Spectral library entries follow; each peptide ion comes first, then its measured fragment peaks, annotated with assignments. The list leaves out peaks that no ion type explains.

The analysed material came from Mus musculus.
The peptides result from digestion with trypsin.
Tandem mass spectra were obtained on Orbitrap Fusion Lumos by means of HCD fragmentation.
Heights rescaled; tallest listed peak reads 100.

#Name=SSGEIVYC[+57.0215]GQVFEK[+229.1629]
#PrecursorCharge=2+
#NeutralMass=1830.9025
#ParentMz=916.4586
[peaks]
136.08 ... 16 immonium Y,
157.06 ... 8 b_2-H2O,
175.07 ... 9 b_2,
187.07 ... 31 int. GE,
214.08 ... 25 b_3-H2O,
230.17 ... 92 cleaved tag,
232.09 ... 12 b_3,
243.13 ... 11 int. EI,
274.10 ... 24 int. SGE,
300.16 ... 20 int. GEI,
324.10 ... 12 int. YC[+57.0215],
333.14 ... 23 a_4,
343.12 ... 27 b_4-H2O,
346.12 ... 23 int. C[+57.0215]GQ,
361.14 ... 69 b_4,
376.28 ... 95 y_1,
387.19 ... 12 int. SGEI,
446.22 ... 17 a_5,
456.21 ... 16 b_5-H2O,
474.22 ... 23 b_5,
505.32 ... 55 y_2,
652.39 ... 100 y_3,
751.45 ... 57 y_4,
862.49 ... 10 y_5-NH3,
879.51 ... 16 y_5,
936.53 ... 72 y_6,
1096.56 ... 66 y_7,
1259.63 ... 94 y_8,
1358.70 ... 31 y_9
Posterior probability: 99%

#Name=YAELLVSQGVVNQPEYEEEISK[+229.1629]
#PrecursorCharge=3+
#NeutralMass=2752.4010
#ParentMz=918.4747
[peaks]
136.08 ... 20 immonium Y,
199.11 ... 11 int. PE-CO,
201.09 ... 7 int. AE,
207.11 ... 13 a_2,
216.10 ... 5 int. SQ,
227.10 ... 22 int. PE,
230.17 ... 18 cleaved tag,
235.11 ... 19 b_2,
243.11 ... 10 int. NQ,
243.13 ... 6 int. EL,
259.09 ... 7 int. EE,
265.12 ... 7 int. EY-CO,
293.11 ... 11 int. EY,
314.17 ... 13 int. AEL,
364.15 ... 25 b_3,
372.19 ... 9 int. VSQG,
376.28 ... 38 y_1,
390.17 ... 10 int. PEY,
422.16 ... 6 int. EYE,
427.25 ... 5 int. AELL,
463.31 ... 100 y_2,
477.23 ... 19 b_4,
519.21 ... 12 int. PEYE,
562.32 ... 7 a_5,
576.39 ... 44 y_3,
590.32 ... 14 b_5,
648.25 ... 6 int. PEYEE,
687.42 ... 6 y_4-H2O,
689.39 ... 6 b_6,
705.43 ... 35 y_4,
777.29 ... 7 int. PEYEEE,
834.48 ... 28 y_5,
961.50 ... 5 b_9,
963.52 ... 23 y_6,
1126.58 ... 20 y_7,
1352.68 ... 30 y_9
Posterior probability: 99%

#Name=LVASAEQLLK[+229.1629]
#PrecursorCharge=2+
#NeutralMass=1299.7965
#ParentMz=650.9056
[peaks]
159.08 ... 9 int. AS,
185.16 ... 56 a_2,
201.09 ... 8 int. AE,
213.16 ... 43 b_2,
230.17 ... 23 cleaved tag,
240.10 ... 6 int. EQ-H2O,
242.15 ... 4 int. QL,
258.11 ... 9 int. EQ,
270.11 ... 4 int. SAE-H2O,
284.20 ... 9 b_3,
288.12 ... 7 int. SAE,
329.15 ... 8 int. AEQ,
353.18 ... 5 int. EQL-H2O,
353.22 ... 7 b_4-H2O,
359.16 ... 6 int. ASAE,
371.19 ... 3 int. EQL,
371.23 ... 4 b_4,
376.28 ... 88 y_1,
489.36 ... 100 y_2,
602.44 ... 63 y_3,
712.49 ... 6 y_4-H2O,
713.48 ... 20 y_4-NH3,
730.50 ... 42 y_4,
841.53 ... 10 y_5-H2O,
859.54 ... 38 y_5,
930.58 ... 22 y_6,
1017.61 ... 25 y_7,
1088.65 ... 25 y_8
Posterior probability: 99%